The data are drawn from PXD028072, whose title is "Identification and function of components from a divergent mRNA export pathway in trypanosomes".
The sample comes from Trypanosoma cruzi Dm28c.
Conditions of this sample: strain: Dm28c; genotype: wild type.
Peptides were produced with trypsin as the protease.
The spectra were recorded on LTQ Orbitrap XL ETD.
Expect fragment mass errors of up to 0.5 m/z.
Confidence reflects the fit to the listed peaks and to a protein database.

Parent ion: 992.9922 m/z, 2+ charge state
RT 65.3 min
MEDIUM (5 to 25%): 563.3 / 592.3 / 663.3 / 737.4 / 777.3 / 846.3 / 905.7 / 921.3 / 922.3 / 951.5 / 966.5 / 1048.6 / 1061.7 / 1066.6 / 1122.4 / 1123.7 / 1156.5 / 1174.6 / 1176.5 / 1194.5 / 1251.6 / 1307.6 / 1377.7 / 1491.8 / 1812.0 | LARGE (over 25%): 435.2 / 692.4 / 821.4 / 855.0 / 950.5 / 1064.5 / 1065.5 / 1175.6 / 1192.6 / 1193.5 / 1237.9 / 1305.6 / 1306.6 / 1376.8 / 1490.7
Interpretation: YLFANALQNEEEQFIR
Assignment confidence: 99%
Mods: none
Mass error: +0.4 ppm
Matched intensity: 73%
Bonds covered: 11 of 15
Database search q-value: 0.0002
Identified fragments:
  435.2 y3
  563.3 y4
  592.3 b5-NH3
  663.3 b6-NH3
  692.4 y5
  821.4 y6
  855.0 y14 2+
  950.5 y7
  951.5 y7 isotope
  1064.5 y8
  1065.5 y8 isotope
  1174.6 y9-H2O
  1175.6 y9-NH3
  1176.5 y9-NH3 isotope
  1192.6 y9
  1193.5 y9 isotope
  1305.6 y10
  1306.6 y10 isotope
  1376.8 y11
  1377.7 y11 isotope
  1490.7 y12
  1491.8 y12 isotope